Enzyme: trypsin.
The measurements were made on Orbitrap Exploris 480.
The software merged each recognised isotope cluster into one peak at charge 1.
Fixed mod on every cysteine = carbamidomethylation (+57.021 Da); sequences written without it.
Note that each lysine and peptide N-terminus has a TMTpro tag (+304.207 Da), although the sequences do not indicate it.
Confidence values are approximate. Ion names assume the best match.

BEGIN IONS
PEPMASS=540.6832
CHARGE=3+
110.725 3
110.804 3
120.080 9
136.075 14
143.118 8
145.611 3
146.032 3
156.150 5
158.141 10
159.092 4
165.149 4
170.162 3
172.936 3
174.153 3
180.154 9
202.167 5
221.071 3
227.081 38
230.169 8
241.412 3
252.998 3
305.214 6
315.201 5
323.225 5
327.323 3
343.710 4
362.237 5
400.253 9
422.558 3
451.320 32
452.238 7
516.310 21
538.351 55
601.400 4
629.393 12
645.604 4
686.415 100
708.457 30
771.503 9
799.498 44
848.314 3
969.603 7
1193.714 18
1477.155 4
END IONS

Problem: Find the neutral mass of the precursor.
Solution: From (m/z − 1.00728) × 3 we get 1619.028 Da.

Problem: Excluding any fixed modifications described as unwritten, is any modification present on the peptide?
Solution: No, nothing to report.

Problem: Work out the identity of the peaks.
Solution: y1+ (451.320); y2+ (538.351); y4+ (708.457); b1+ (362.237); b3+ (516.310); b4+ (629.393); b5+ (686.415); b6+ (799.498); b8+ (969.603); a4+ (601.400); a6+ (771.503); cleaved tag (305.214)

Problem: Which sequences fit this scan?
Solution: GPGIGLLGISK
Certainty: 99%

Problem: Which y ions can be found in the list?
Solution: y1, y2 and y4.

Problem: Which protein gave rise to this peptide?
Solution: Acyl-coenzyme A thioesterase 1 (Acot1, O88267), residues 223 to 233 (shared; other genes: 4).

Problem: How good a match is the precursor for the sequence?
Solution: theoretical_mz=540.6829; error=+0.6 ppm.